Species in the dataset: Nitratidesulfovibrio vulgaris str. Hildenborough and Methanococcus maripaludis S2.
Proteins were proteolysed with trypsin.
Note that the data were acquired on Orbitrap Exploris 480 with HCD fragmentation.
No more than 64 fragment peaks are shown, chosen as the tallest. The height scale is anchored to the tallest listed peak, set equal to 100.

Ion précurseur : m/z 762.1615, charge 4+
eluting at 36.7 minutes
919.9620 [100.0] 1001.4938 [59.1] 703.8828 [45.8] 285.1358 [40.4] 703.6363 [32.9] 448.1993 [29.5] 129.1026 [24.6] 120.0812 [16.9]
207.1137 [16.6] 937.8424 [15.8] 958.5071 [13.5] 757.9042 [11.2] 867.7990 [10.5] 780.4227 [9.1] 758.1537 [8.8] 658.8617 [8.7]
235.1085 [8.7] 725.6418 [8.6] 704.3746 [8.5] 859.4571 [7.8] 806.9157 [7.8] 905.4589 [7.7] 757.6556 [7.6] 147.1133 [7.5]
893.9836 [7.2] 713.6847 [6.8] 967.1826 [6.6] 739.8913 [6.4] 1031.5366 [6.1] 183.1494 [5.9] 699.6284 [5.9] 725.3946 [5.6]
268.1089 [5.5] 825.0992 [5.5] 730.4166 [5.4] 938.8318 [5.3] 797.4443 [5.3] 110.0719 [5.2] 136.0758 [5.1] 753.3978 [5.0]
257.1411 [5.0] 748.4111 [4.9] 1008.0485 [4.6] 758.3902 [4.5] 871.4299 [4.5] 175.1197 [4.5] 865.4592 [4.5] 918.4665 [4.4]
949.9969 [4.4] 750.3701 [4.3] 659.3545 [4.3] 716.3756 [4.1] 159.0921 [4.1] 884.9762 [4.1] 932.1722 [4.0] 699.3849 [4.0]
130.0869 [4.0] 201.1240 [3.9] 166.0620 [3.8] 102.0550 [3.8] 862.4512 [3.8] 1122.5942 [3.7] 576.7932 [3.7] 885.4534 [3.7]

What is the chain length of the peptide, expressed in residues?
The peptide has 26 residues.

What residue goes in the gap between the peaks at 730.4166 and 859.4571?
Difference 129.0405, in line with glutamate (E) (residue mass 129.0426).

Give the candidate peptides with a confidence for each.
FSPLKTEDLVENLKDISEKENLNLEK
Probability correct: 0.99
Could also be: none in contention

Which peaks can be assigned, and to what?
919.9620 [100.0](n/a) 1001.4938 [59.1](n/a) 703.8828 [45.8](y24^4 13C) 285.1358 [40.4](n/a) 703.6363 [32.9](y24^4) 448.1993 [29.5](n/a) 129.1026 [24.6](y1-H2O) 120.0812 [16.9](F immonium)
207.1137 [16.6](a2) 937.8424 [15.8](y24^3) 958.5071 [13.5](y16^2) 757.9042 [11.2](p-NH3^4) 867.7990 [10.5](y22^3) 780.4227 [9.1](y13^2) 758.1537 [8.8](p-NH3^4 13C) 658.8617 [8.7](y11^2)
235.1085 [8.7](b2) 725.6418 [8.6](y25^4 13C) 704.3746 [8.5](n/a) 859.4571 [7.8](y7) 806.9157 [7.8](n/a) 905.4589 [7.7](n/a) 757.6556 [7.6](p-H2O^4) 147.1133 [7.5](y1)
893.9836 [7.2](y15^2) 713.6847 [6.8](n/a) 967.1826 [6.6](b25^3) 739.8913 [6.4](n/a) 1031.5366 [6.1](b9) 183.1494 [5.9](n/a) 699.6284 [5.9](n/a) 725.3946 [5.6](y25^4)
268.1089 [5.5](n/a) 825.0992 [5.5](y21^3) 730.4166 [5.4](y6) 938.8318 [5.3](n/a) 797.4443 [5.3](n/a) 110.0719 [5.2](n/a) 136.0758 [5.1](n/a) 753.3978 [5.0](n/a)
257.1411 [5.0](n/a) 748.4111 [4.9](y19^3) 1008.0485 [4.6](y17^2) 758.3902 [4.5](n/a) 871.4299 [4.5](n/a) 175.1197 [4.5](n/a) 865.4592 [4.5](b15^2) 918.4665 [4.4](b8)
949.9969 [4.4](y16-NH3^2) 750.3701 [4.3](n/a) 659.3545 [4.3](n/a) 716.3756 [4.1](y12^2) 159.0921 [4.1](n/a) 884.9762 [4.1](y15-H2O^2) 932.1722 [4.0](n/a) 699.3849 [4.0](n/a)
130.0869 [4.0](y1-NH3) 201.1240 [3.9](n/a) 166.0620 [3.8](n/a) 102.0550 [3.8](E immonium) 862.4512 [3.8](n/a) 1122.5942 [3.7](n/a) 576.7932 [3.7](n/a) 885.4534 [3.7](n/a)